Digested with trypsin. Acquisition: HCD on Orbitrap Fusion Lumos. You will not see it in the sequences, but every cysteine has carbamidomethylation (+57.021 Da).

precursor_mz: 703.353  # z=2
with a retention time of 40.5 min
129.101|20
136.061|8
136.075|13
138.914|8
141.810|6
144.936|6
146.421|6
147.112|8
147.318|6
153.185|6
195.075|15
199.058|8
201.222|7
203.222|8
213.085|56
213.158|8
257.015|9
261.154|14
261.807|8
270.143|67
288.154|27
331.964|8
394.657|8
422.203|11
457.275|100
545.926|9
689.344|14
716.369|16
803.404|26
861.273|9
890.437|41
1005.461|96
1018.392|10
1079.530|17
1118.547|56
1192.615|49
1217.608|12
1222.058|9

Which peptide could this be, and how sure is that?
  STVIDSSCVPVNK [99%]

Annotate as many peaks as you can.
147.112 -> y(1), 261.154 -> y(2), 457.275 -> y(4), 716.369 -> y(6), 803.404 -> y(7), 890.437 -> y(8), 1005.461 -> y(9), 1118.547 -> y(10), 1217.608 -> y(11), 288.154 -> b(3), 129.101 -> y(1)-H2O, 270.143 -> b(3)-H2O, 213.158 -> internal-VI

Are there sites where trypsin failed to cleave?
No missed sites.